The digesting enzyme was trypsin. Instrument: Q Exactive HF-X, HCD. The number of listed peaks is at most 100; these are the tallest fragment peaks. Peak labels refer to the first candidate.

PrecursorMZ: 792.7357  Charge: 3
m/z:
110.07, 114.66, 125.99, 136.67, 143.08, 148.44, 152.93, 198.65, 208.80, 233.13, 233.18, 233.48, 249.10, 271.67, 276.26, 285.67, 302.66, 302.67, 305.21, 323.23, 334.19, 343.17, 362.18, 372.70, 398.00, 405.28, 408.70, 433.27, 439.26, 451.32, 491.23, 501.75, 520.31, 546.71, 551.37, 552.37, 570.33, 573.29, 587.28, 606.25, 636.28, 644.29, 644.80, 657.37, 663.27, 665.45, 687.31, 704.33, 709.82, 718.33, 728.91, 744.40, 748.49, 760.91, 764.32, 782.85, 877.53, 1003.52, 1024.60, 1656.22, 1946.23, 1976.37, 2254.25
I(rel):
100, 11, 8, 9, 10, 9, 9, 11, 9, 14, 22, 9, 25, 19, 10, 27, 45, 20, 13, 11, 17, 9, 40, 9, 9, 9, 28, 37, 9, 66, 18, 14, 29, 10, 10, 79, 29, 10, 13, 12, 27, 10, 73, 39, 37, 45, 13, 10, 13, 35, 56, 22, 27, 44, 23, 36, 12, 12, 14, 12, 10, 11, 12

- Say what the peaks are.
  y1+ 451.32
y2+ 552.37
y3+ 665.45
b2+ 520.31
b3+ 657.37
b4+ 744.40
b4++ 372.70
b7++ 501.75
b9++ 587.28
b10++ 644.80
b11++ 718.33
b12++ 782.85
y4-CH4SO+ 748.49
y5-CH4SO+ 877.53
y6-CH4SO+ 1024.60
b10-NH3++ 636.28
b11-NH3++ 709.82
immonium H 110.07
intact tag 305.21

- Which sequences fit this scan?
  (tmtpro)-SQHSSGNGNDFEM(ox)ITK(tmtpro)
P(correct): 0.98

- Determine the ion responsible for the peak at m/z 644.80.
  m/z 644.80 is labelled b10++, which refers to the first 10 residues (SQHSSGNGND), charge 2+.